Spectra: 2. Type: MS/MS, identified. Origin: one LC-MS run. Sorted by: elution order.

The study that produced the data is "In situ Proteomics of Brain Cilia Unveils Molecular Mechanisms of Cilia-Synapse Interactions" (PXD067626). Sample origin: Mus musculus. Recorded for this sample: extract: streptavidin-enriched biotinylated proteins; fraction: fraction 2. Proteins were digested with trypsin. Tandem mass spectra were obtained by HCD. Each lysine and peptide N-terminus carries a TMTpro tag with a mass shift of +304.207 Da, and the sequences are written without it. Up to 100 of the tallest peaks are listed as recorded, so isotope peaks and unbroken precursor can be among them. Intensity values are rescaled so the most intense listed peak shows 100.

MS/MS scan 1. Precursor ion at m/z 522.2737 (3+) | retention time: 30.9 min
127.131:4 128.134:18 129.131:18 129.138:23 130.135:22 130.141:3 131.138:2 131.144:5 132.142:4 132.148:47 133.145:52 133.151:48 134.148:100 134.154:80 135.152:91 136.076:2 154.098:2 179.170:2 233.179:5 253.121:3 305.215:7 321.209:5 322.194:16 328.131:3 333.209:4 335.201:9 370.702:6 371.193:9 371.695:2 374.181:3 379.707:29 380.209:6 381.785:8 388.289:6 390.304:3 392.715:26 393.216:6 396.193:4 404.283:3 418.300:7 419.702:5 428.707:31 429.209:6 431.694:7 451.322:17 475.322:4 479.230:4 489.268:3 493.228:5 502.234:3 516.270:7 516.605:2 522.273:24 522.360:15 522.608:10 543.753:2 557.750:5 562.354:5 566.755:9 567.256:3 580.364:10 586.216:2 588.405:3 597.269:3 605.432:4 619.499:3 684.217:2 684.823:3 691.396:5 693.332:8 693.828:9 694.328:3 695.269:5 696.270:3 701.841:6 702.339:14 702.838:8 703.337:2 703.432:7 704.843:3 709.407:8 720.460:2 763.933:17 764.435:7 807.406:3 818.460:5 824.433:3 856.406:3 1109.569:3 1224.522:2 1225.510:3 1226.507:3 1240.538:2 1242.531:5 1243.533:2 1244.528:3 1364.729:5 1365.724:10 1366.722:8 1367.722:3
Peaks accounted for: 451.32 [y1+ +K] | 580.36 [y2+ +E] | 709.41 [y3+ +E] | 431.69 [y4++ +D[Cation:Ca]] | 418.30 [b1+ +I] | 475.32 [b2+ +G] | 588.41 [b3+ +L] | 703.43 [b4+ +D] | 856.41 [b5+ +D[Cation:Ca]] | 562.35 [y2-H2O+] | 691.40 [y3-H2O+] | 390.30 [a1+] | 516.27 [parent-H2O+++] | 522.27 [parent+++] | 305.22 [intact tag] | 127.13 [tag reporter] | 128.13 [tag reporter] | 129.13 [tag reporter] | 129.14 [tag reporter] | 130.14 [tag reporter] | 130.14 [tag reporter] | 131.14 [tag reporter] | 131.14 [tag reporter] | 132.14 [tag reporter] | 132.15 [tag reporter] | 133.15 [tag reporter] | 133.15 [tag reporter] | 134.15 [tag reporter] | 134.15 [tag reporter] | 135.15 [tag reporter] | 516.61 [parent-H2O+++ isotope] | 522.61 [parent+++ isotope]
Assignment: IGLDDEEK, carrying a calcium ion in place of two protons (+37.947 Da) at an undetermined site
Conf.: good, 90%

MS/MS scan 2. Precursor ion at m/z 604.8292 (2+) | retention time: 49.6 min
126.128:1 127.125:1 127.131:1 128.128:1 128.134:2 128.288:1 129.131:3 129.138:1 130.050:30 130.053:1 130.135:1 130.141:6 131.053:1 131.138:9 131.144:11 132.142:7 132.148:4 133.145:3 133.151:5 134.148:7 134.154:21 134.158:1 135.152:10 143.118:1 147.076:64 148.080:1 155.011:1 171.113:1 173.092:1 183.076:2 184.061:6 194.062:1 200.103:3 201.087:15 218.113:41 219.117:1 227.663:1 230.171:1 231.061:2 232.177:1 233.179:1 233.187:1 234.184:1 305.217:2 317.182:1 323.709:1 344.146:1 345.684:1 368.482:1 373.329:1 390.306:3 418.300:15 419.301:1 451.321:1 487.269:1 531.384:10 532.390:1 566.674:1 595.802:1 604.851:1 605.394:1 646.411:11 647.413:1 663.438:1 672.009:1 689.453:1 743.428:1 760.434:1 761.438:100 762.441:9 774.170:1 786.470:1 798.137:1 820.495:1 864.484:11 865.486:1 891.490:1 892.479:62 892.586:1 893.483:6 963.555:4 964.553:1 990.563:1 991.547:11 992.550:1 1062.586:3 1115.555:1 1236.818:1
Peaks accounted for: 147.08 [y1+ +Q] | 218.11 [y2+ +A] | 317.18 [y3+ +V] | 418.30 [b1+ +L] | 531.38 [b2+ +I] | 646.41 [b3+ +D] | 761.44 [b4+ +D] | 892.48 [b5+ +M] | 991.55 [b6+ +V] | 1062.59 [b7+ +A] | 200.10 [y2-H2O+] | 201.09 [y2-NH3+] | 743.43 [b4-H2O+] | 390.31 [a1+] | 864.48 [a5+] | 963.56 [a6+] | 143.12 [internal VA-CO] | 171.11 [internal VA] | 231.06 [internal DD] | 344.15 [internal IDD] | 305.22 [intact tag] | 126.13 [tag reporter] | 127.13 [tag reporter] | 127.13 [tag reporter] | 128.13 [tag reporter] | 128.13 [tag reporter] | 129.13 [tag reporter] | 129.14 [tag reporter] | 130.14 [tag reporter] | 130.14 [tag reporter] | 131.14 [tag reporter] | 131.14 [tag reporter] | 132.14 [tag reporter] | 132.15 [tag reporter] | 133.15 [tag reporter] | 133.15 [tag reporter] | 134.15 [tag reporter] | 134.15 [tag reporter] | 134.16 [tag reporter] | 135.15 [tag reporter] | 148.08 [y1+ isotope] | 219.12 [y2+ isotope] | 419.30 [b1+ isotope] | 532.39 [b2+ isotope] | 647.41 [b3+ isotope] | 762.44 [b4+ isotope] | 865.49 [a5+ isotope] | 893.48 [b5+ isotope] | 964.55 [a6+ isotope] | 992.55 [b6+ isotope]
Assignment: LIDDMVAQ
Conf.: firm, 99%